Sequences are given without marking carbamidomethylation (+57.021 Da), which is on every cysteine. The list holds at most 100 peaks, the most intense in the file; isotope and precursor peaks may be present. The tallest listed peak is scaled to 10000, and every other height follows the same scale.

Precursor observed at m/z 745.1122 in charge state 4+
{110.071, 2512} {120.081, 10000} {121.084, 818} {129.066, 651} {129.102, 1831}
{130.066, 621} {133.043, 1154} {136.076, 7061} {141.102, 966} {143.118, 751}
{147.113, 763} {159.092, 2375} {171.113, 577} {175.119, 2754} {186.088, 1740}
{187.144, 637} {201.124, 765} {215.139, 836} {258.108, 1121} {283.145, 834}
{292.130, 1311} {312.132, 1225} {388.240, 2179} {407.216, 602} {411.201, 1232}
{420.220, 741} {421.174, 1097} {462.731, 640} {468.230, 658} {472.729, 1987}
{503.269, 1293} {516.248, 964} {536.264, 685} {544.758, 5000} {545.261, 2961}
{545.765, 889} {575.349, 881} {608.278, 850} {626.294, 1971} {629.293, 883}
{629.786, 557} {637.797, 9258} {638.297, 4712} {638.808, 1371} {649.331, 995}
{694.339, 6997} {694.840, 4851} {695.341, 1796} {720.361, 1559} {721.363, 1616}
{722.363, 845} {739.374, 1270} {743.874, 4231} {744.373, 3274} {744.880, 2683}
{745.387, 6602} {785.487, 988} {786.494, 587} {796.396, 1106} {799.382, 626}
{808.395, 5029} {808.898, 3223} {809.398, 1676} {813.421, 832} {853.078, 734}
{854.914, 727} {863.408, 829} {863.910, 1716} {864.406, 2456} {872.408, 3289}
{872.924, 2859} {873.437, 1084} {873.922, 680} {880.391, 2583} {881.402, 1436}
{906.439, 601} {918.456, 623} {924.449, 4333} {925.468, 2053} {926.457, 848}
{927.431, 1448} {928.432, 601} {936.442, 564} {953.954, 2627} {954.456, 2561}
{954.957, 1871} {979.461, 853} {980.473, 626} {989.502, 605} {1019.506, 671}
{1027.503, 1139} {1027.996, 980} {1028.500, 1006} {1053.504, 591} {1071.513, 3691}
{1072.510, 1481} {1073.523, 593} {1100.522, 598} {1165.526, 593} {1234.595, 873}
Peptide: SSHVGGTLGQFYQEVLWGSPAASDDGRR [confident, 99%]
Molecular formula: C129H193N39O43 | Precursor mass error: +2.8 ppm | Matched intensity: 70% | Bond coverage: 17 of 27 | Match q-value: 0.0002 | From protein: Inter-alpha-trypsin inhibitor heavy chain H4 (ITIH4, Q14624) | Precursor neutral mass: 2976.420 Da | Termini: one end was not made by the enzyme | Residues whose order the peaks leave open: S1-H3, G5-T7, E14-V15, P20-D24, G26-R27
Fragment matches:
* 120.081 = imm F
* 637.797 = y12++
* 136.076 = imm Y
* 694.339 = y13++
* 808.395 = y15++
* 544.758 = y11++
* 694.840 = y13++ isotope
* 638.297 = y12++ isotope
* 924.449 = b10
* 1071.513 = b11
* 808.898 = y15++ isotope
* 545.261 = y11++ isotope
* 175.119 = y1
* 953.954 = y17++
* 954.456 = y17++ isotope
* 110.071 = imm H
* 864.406 = y16-NH3++ isotope
* 159.092 = imm W
* 388.240 = y3
* 472.729 = y9++
* 626.294 = b7
* 954.957 = y17++ 2nd isotope
* 695.341 = y13++ 2nd isotope
* 186.088 = internal-GQ
* 863.910 = y16-NH3++
* 809.398 = y15++ 2nd isotope
* 721.363 = b8-H2O
* 1072.510 = b11 isotope
* 927.431 = y9-NH3
* 292.130 = internal-YQ
* 503.269 = y4
* 739.374 = b8
* 411.201 = b4
* 312.132 = b3
* 1027.503 = y18++
* 258.108 = internal-QE
* 796.396 = b9
* 421.174 = internal-YQE
* 1028.500 = y18++ 2nd isotope
* 1027.996 = y18++ isotope
* 516.248 = y10++
* 545.765 = y11++ 2nd isotope
* 1234.595 = b12
* 608.278 = b7-H2O
* 926.457 = y9-H2O
* 722.363 = b8-H2O isotope
* 215.139 = internal-TL
* 863.408 = y16-H2O++
* 121.084 = imm F isotope
* 143.118 = internal-LG-CO
* 536.264 = b11++
* 462.731 = b10++
* 187.144 = internal-TL-CO
* 799.382 = y15-H2O++
* 906.439 = b10-H2O
* 928.432 = y9-NH3 isotope
* 1073.523 = b11 2nd isotope
* 1053.504 = b11-H2O
* 171.113 = internal-LG

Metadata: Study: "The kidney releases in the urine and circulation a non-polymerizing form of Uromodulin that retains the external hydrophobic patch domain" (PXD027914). Organism of origin: Homo sapiens. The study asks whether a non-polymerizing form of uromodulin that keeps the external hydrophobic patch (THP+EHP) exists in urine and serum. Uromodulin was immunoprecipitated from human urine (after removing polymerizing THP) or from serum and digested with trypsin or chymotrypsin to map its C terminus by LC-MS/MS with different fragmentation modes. Sample details: material: urine; method: Orbitrap Exploris 480, FAIMS 3 compensation voltages, 180 min gradient. Protease used: trypsin. These are HCD spectra.